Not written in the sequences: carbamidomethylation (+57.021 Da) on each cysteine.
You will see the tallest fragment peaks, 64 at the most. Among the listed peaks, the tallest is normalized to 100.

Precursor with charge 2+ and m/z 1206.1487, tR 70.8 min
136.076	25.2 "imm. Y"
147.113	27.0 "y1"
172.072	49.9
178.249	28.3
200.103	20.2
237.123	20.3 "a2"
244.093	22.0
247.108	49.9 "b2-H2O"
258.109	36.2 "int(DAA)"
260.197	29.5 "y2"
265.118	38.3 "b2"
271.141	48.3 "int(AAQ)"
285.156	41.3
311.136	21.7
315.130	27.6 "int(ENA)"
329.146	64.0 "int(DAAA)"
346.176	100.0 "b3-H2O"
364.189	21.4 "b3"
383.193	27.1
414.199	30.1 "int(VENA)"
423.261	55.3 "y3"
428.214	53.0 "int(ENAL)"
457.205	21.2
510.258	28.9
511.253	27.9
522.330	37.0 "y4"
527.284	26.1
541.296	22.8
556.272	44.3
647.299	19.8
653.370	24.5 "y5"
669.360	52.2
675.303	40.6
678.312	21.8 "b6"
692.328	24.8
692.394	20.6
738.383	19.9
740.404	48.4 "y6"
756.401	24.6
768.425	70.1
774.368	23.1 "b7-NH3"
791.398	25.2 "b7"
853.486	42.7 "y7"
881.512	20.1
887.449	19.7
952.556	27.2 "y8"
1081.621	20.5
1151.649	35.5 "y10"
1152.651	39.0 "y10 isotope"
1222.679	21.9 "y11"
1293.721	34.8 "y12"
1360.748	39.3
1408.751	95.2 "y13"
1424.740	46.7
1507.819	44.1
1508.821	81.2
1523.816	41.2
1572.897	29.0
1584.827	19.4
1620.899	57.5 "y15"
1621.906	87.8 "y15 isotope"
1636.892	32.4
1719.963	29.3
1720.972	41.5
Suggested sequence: YTVENALVIDAAAQVLSMVYLK
Match probability: 0.55
Other possibilities: YTVENAVLIDAAAQVLSMVYLK, probability 0.20

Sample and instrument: Taxon: Prevotella intermedia ATCC 25611 = DSM 20706. Conditions of this sample: strain: ATCC 25611. Digest: trypsin. The instrument was Orbitrap Fusion Lumos.